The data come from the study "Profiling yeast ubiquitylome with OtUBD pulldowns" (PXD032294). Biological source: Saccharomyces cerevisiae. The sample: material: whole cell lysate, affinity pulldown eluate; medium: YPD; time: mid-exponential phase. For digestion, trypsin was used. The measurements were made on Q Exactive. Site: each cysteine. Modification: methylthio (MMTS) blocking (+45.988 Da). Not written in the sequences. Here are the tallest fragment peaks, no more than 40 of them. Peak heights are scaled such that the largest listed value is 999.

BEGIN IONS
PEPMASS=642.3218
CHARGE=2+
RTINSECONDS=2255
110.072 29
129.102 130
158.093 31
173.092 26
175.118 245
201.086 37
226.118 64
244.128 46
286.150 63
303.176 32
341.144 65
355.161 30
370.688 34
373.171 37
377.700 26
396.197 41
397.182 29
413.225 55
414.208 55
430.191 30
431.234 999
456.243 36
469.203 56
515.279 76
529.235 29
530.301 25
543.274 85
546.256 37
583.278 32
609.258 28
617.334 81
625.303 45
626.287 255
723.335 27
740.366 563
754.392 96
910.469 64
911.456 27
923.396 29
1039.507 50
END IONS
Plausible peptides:
1) AEESIHSGNALR, probable
Mods: none; Elemental formula: C52H86N18O20; Monoisotopic mass: 1282.6266 Da; Matched intensity: 17%; Protein match: Anthranilate phosphoribosyltransferase (TRP4, P07285); Position in protein: 357-368; Observed mass: 1282.629 Da
Marked peaks: 175.118 is y1; 530.301 is y5; 617.334 is y6; 754.392 is y7; 377.700 is y7 2+; 201.086 is b2; 158.093 is y1-NH3; 546.256 is b11-H2O 2+; 173.092 is a2; 110.072 is immonium H